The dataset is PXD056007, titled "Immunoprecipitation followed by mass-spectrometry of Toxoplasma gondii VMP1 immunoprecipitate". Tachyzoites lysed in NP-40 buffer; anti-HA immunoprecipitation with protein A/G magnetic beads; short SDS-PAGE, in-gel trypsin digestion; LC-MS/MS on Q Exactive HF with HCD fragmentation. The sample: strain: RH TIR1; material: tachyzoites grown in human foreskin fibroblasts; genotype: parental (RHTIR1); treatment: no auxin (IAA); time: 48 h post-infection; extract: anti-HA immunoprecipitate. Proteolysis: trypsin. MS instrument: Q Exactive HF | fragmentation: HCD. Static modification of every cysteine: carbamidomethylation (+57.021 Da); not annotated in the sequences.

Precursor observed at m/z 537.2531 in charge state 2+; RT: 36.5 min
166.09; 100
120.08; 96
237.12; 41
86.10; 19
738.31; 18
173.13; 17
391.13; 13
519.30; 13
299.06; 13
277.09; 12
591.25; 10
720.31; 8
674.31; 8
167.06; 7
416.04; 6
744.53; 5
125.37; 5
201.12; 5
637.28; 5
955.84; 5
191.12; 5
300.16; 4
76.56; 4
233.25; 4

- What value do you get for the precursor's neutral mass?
  Neutral mass: 1072.492 Da; formula: (m/z − 1.00728) × 2.

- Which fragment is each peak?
  166.09 (y_1 +F); 237.12 (y_2 +A); 201.12 (b_2 +TV); 591.25 (b_5 +M(ox)EN); 738.31 (b_6 +F); 674.31 (b_6-CH4SO); 720.31 (b_6-H2O); 173.13 (a_2); 277.09 (int M(ox)E); 391.13 (int M(ox)EN); 120.08 (F immonium)

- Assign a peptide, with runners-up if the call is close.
  TVM(ox)ENFVAF - confident

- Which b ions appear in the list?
  b2, b5 and b6.

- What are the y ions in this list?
  y1 and y2.

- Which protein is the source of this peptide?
  Albumin (ALB, P02769, Bos taurus), residues 569 to 577.